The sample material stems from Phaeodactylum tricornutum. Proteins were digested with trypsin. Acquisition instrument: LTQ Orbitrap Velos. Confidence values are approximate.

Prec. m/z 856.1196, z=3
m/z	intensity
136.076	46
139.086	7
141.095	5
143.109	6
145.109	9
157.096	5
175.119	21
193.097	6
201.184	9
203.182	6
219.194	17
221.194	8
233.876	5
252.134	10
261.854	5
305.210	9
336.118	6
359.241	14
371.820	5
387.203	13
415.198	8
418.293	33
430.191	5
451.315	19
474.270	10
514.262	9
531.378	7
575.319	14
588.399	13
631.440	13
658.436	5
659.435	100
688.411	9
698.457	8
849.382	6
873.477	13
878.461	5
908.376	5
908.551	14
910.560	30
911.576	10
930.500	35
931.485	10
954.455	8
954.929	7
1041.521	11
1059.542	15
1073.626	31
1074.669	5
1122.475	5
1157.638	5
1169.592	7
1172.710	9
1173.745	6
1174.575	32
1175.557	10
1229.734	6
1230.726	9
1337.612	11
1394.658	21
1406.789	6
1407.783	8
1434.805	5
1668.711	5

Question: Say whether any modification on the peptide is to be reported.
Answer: Reportable modification: yes; an iTRAQ 8-plex tag on the N-terminus.

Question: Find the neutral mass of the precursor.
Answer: (m/z − 1.00728) × 3 = 2565.337 Da.

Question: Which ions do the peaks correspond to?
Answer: y1 at 175.12; y3 at 359.24; y4 at 474.27; y5 at 575.32; y6 at 688.41; y8 at 873.48; y9 at 930.50; y10 at 1059.54; y11 at 1174.58; y12 at 1337.61; y13 at 1394.66; y18(2+) at 954.46; b1 at 418.29; b2 at 531.38; b3 at 588.40; b4 at 659.44; b7 at 910.56; b8 at 1073.63; b9 at 1172.71; b10 at 1229.73; y10-H2O at 1041.52; a4 at 631.44; int. VG at 157.10; int. PPG at 252.13; int. GYD at 336.12; int. PPGY at 415.20; int. PPGYV at 514.26; imm(Y) at 136.08; intact tag at 305.21

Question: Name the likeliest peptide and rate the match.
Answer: (itraq8)-LLGAPPGYVGYDEGGQLTDAIR
Conf.: 99%
Competing matches: -

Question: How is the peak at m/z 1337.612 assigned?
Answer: The ion y12 accounts for m/z 1337.612: the last 12 residues (YDEGGQLTDAIR), charge 1+.

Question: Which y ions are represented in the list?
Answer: y1, y3, y4, y5, y6, y8, y9, y10, y11, y12, y13 and y18.

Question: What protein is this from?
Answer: Clp R domain-containing protein (PHATR_25856, B5Y5I5), residues 759 to 780.